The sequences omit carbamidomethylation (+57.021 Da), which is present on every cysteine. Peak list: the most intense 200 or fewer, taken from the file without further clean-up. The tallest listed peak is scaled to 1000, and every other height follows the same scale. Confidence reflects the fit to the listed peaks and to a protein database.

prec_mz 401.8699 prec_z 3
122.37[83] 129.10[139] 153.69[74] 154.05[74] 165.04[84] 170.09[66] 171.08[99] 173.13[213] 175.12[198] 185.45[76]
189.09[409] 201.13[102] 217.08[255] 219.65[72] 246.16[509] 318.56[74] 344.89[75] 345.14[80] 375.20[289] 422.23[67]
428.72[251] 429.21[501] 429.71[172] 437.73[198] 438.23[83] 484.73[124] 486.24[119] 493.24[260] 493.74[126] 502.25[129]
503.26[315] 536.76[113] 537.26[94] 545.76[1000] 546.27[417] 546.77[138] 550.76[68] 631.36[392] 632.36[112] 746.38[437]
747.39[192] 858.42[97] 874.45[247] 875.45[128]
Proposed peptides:
1. LSEQDKQEAR 99%
Modifications: none
Molecular formula: C48H82N16O20
Intensity explained: 85%
Cleavages seen: 9 of 9
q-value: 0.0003
Precursor neutral mass: 1202.588 Da
Residues the ladder does not order: none
Explained peaks: 173.13 a2; 175.12 y1; 189.09 internal SE-CO; 201.13 b2; 217.08 internal SE; 246.16 y2; 345.14 internal SEQ; 375.20 y3; 428.72 y7-H2O++; 429.21 y7-NH3++; 429.71 y7-NH3++ M+1; 437.73 y7++; 438.23 y7++ M+1; 486.24 y4-NH3; 493.24 y8-H2O++; 493.74 y8-H2O++ M+1; 502.25 y8++; 503.26 y4; 536.76 y9-H2O++; 537.26 y9-H2O++ M+1; 545.76 y9++; 546.27 y9++ M+1; 546.77 y9++ M+2; 631.36 y5; 632.36 y5 M+1; 746.38 y6; 747.39 y6 M+1; 874.45 y7; 875.45 y7 M+1

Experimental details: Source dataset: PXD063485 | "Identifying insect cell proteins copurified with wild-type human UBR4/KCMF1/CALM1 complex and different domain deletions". The sample is from Trichoplusia ni. Conditions of this sample: strain: High Five cells; material: purified recombinant human UBR4/KCMF1/CALM1 complex with copurified insect proteins; extract: HisTrap affinity and size-exclusion purification. Protease for the digest: trypsin. The peptide ions were fragmented by HCD; the mass spectrometer was Orbitrap Exploris 480.